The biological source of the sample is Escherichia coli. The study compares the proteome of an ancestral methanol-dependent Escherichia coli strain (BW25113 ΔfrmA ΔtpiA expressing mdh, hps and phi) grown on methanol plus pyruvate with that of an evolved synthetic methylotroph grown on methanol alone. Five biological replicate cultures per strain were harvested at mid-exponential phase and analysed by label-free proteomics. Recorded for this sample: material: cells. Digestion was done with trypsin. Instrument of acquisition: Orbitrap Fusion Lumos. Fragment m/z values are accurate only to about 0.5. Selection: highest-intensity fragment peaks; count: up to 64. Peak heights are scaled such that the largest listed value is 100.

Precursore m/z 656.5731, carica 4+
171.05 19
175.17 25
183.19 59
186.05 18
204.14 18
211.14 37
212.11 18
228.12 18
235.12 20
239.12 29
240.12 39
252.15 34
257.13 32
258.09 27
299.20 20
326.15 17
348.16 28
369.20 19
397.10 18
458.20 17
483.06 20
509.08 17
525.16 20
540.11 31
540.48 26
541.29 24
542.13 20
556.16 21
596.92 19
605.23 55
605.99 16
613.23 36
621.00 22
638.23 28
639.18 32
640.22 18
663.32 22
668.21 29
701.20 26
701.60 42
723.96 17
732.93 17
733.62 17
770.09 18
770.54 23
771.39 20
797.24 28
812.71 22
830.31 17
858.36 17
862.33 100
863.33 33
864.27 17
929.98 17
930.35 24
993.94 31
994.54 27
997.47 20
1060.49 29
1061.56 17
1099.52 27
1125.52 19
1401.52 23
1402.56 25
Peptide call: AVQQPIKAEEKPGRNDPC(cam)PC(cam)GSGK (confidence 99%)
Modifications: carbamidomethylation on C18 and carbamidomethylation on C20
Elemental formula: C108H179N35O37S2
Precursor error: -0.4 ppm
Share of listed intensity explained: 31%
Backbone bonds with an ion: 11 of 23
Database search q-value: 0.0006
Species: Escherichia coli
Neutral mass: 2622.263 Da
Interpreted peaks:
204.14: y2
348.16: y4
605.23: y6
862.33: y8
1401.52: y13
701.60: y13²⁺
830.31: y15²⁺
596.92: y16³⁺
993.94: y18²⁺
663.32: y18³⁺
1099.52: y20²⁺
171.05: b2
299.20: b3
186.05: y2-H2O
929.98: y17²⁺ or b17²⁺
863.33: y8 M+1
1402.56: y13 M+1